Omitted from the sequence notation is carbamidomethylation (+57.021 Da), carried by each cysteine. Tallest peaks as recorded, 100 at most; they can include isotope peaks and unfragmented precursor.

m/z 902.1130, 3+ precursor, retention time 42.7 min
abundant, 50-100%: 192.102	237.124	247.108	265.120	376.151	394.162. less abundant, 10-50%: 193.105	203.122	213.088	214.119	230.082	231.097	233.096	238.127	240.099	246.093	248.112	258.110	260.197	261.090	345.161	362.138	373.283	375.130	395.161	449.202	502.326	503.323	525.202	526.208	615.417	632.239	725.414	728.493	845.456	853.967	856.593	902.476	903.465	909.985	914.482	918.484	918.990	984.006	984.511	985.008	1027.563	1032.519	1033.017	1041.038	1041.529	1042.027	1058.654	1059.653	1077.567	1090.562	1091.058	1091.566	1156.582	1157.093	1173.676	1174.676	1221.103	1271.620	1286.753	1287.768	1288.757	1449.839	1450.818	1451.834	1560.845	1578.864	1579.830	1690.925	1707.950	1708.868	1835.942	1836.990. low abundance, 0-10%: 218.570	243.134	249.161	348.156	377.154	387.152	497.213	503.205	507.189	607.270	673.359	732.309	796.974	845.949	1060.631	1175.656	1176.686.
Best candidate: YTEMVNMEQEYLDSDKLIELLK (high)
Modifications: none | Chemical formula: C119H190N26O41S2 | Monoisotopic mass: 2703.3023 Da | Precursor error: +5.5 ppm | Matched intensity: 65% | Cleavages seen: 18 of 21 | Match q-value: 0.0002 | Precursor neutral mass: 2703.317 Da
Marked peaks:
y2	260.197
y3	373.283
y4	502.326
y5	615.417
y6	728.493
y7	856.593
y9	1058.654
y10	1173.676
y11	1286.753
y12	1449.839
y12++	725.414
y13	1578.864
y14++	853.967
y15++	918.484
y16++	984.006
y17++	1041.038
y18++	1090.562
b2	265.120
b3	394.162
b4	525.202
y13-H2O	1560.845
y14-NH3++	845.456
y15-NH3++	909.985
y17-NH3++	1032.519
b2-H2O	247.108
b3-H2O	376.151
b4-H2O	507.189
a2	237.124
internal TE-H2O	213.088
internal VN	214.119
internal TE	231.097
internal EM-CO	233.096
internal EQ-H2O	240.099
internal IE	243.134
internal NM	246.093
internal EQ	258.110
internal EM	261.090
internal MVN	345.161
internal TEM	362.138
internal EQE	387.152
a2 iso1	238.127
b2-H2O iso1	248.112
b3-H2O iso1	377.154
b3 iso1	395.161
b4 iso1	526.208
y15++ iso1	918.990
y16++ iso1	984.511
y16++ iso2	985.008
y17-NH3++ iso1	1033.017
y9 iso1	1059.653
y18++ iso1	1091.058
y18++ iso2	1091.566
y10 iso1	1174.676

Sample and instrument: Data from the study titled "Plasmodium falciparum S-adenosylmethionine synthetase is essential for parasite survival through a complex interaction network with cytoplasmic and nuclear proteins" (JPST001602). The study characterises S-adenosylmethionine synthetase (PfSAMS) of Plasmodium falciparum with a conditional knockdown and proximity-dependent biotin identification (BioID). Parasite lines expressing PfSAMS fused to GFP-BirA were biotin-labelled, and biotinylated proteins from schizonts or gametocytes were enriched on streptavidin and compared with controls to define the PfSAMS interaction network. Sample conditions: organism: Plasmodium falciparum; strain: NF54; extract: streptavidin pull-down of biotinylated proteins; method: nanoLC-MS/MS Orbitrap Exploris 480 DDA positive mode. Protease: trypsin. The technique used to fragment the peptides was HCD.